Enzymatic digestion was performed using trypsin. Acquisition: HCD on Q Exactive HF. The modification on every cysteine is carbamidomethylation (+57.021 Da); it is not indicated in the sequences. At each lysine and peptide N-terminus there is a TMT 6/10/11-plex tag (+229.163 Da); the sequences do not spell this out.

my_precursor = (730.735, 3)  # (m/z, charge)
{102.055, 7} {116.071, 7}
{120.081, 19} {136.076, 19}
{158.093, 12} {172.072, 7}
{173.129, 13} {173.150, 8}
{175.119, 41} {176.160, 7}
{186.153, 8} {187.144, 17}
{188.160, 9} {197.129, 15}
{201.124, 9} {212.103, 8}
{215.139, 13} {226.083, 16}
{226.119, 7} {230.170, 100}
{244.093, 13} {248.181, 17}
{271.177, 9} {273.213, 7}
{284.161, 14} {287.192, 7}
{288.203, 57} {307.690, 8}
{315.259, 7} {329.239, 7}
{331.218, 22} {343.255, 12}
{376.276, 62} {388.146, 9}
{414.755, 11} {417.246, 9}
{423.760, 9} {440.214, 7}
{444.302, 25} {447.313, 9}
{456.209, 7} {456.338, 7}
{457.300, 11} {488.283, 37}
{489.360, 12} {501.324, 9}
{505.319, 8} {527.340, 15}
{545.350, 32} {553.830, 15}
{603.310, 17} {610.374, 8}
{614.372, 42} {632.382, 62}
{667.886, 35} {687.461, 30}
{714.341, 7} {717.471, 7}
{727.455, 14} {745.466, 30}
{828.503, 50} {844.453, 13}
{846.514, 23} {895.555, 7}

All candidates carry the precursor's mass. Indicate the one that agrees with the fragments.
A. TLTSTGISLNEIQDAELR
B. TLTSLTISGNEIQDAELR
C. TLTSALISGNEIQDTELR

Answer: B

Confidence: 99%
Ions assigned:
- imm E, 102.055
- y1-NH3, 158.093
- GN internal, 172.072
- SL-CO internal, 173.129
- y1, 175.119
- LT-CO internal, 187.144
- LT-H2O internal, 197.129
- SL internal, 201.124
- LT internal, 215.139
- NE-H2O internal, 226.083
- cleaved tag, 230.170
- NE internal, 244.093
- y2-NH3, 271.177
- y2, 288.203
- b1, 331.218
- SGNE internal, 388.146
- y3, 417.246
- b2, 444.302
- y4, 488.283
- b3-H2O, 527.340
- b3, 545.350
- y5, 603.310
- b4-H2O, 614.372
- b4, 632.382
- y6-NH3, 714.341
- a5, 717.471
- b5-H2O, 727.455
- b5, 745.466
- b6-H2O, 828.503
- y7, 844.453
- b6, 846.514